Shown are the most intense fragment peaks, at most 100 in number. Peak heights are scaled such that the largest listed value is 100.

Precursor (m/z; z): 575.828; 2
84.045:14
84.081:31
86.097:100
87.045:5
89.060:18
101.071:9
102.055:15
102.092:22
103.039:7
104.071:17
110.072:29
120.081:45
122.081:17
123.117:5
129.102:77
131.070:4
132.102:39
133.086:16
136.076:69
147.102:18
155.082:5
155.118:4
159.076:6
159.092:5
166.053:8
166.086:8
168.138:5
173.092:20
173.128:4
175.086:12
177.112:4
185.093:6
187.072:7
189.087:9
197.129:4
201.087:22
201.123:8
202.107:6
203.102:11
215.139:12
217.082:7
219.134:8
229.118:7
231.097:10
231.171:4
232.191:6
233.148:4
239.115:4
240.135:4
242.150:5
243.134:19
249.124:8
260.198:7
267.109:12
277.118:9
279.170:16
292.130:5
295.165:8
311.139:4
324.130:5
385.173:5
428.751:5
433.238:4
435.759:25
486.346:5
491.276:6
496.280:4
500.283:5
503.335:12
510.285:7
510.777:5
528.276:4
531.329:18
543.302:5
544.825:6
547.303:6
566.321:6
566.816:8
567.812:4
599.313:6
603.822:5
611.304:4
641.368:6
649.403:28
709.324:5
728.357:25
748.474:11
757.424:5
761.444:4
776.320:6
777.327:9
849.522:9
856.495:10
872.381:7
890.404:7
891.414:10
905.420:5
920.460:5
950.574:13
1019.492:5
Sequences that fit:
1) AETTVYVIVR, 0.99
PTMs: none; Elemental formula: C52H87N13O16; Explained intensity: 27%; Cleavages seen: 5 of 9; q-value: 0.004; Source protein: Phosphoinositide 3-kinase adapter protein 1 (PIK3AP1, Q6ZUJ8); Precursor neutral mass: 1149.641 Da; Stretches of unproven order: A1-E2, V7-R10
Peak assignments: 86.097 L/I immonium, 136.076 Y immonium, 649.403 y(5), 201.087 b(2), 173.092 a(2), 102.055 E immonium, 84.045 E-H2O immonium, 950.574 y(8), 748.474 y(6), 849.522 y(7), 566.816 p-H2O^2+, 486.346 y(4), 385.173 b(4)-H2O

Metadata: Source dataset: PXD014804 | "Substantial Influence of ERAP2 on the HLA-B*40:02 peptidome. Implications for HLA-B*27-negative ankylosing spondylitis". In terms of species, the sample is from Homo sapiens. Sample details: strain: HMy2.C1R transfected with HLA-B*40:02; material: B lymphoblastoid cells; extract: HLA class I-bound peptides (W6/32 immunoaffinity, acid elution). The peptides went into the measurement without being digested by a protease. Instrument and fragmentation method: Q Exactive, HCD.